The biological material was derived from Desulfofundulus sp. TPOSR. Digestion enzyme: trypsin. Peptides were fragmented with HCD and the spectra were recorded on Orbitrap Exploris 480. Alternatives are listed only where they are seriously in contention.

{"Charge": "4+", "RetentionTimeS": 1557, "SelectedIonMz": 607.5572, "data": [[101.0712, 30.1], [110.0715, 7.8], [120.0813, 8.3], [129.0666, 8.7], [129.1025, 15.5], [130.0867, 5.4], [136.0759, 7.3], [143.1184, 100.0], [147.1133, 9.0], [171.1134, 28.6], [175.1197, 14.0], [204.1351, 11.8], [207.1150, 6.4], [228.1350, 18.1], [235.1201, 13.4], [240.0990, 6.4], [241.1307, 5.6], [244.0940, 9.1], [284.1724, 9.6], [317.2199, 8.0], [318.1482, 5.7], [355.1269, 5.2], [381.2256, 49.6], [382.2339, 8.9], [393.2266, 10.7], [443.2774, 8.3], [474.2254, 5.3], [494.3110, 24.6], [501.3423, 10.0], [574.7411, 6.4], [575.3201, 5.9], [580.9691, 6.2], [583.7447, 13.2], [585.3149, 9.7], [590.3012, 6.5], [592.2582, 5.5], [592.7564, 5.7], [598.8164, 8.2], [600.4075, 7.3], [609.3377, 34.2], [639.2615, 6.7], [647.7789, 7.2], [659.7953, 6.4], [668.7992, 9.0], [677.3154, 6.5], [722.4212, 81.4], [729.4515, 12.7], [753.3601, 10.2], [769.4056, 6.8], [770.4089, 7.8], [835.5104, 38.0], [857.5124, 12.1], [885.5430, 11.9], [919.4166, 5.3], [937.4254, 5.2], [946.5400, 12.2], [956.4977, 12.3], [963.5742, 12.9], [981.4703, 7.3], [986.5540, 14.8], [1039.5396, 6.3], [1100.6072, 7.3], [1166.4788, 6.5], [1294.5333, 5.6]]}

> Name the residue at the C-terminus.
Lysine, written K.

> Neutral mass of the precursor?
That works out to 2426.200 Da: (m/z − 1.00728) × 4.

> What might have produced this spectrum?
{"GLM(+15.99)TTVHSYTNDQQILDLPHK": "99%"}

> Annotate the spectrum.
y1 147.11, y2 284.17, y3 381.23, y4 494.31, y5 609.34, y6 722.42, y7 835.51, y8 963.57, b2 171.11, b3 318.15, b12^2 668.80, y1-18 129.10, y1-17 130.09, y8-17 946.54, b12-18^2 659.80, a2 143.12, int PH 235.12, int DQ 244.09, imm(Q) 101.07, imm(H) 110.07, imm(Y) 136.08

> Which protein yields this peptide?
Glyceraldehyde-3-phosphate dehydrogenase (SAMN02745219_00963, A0A1M6DLS5, Desulfofundulus thermosubterraneus), residues 173 to 193 (not unique: other genes encoding it, 1).